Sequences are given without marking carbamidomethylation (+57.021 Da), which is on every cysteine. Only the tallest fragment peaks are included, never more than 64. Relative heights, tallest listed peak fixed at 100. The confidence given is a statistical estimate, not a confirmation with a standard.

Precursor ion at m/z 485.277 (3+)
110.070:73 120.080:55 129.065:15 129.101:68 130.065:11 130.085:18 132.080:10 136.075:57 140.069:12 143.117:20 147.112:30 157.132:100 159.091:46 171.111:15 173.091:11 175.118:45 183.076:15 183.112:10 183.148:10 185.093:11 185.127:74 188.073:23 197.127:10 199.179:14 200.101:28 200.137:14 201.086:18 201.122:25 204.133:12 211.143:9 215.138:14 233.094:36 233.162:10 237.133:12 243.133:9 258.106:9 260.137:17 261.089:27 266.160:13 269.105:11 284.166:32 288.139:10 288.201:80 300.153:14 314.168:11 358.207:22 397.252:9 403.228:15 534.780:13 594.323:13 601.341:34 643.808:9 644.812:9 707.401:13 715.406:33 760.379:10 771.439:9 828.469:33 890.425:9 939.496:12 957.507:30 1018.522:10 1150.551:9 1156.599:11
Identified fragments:
147.112  y1 +K
284.166  y2 +H
397.252  y3 +I
601.341  y5 +GF
771.439  y7 +GI
828.469  y8 +G
957.507  y9 +E
1156.599  y11 +AQ
185.127  b2 +IA
129.101  y1-H2O
130.085  y1-NH3
266.160  y2-H2O
939.496  y9-H2O
157.132  a2
110.070  immonium H
120.080  immonium F
Peptide: IAIAQEGGIGFIHK, 0.80; else IALAQEGGIGFIHK, 0.20
The sequence fits with Ile and with Leu.
Observed mass: 1452.809 Da

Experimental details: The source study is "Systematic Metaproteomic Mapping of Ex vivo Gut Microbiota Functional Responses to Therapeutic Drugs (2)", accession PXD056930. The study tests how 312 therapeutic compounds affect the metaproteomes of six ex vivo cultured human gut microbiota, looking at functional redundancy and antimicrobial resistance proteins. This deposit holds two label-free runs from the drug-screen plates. Sample details: organism: human gut metagenome; material: feces (ex vivo cultured gut microbiota). Digestion was done with trypsin. These are HCD spectra acquired on Orbitrap Exploris 480.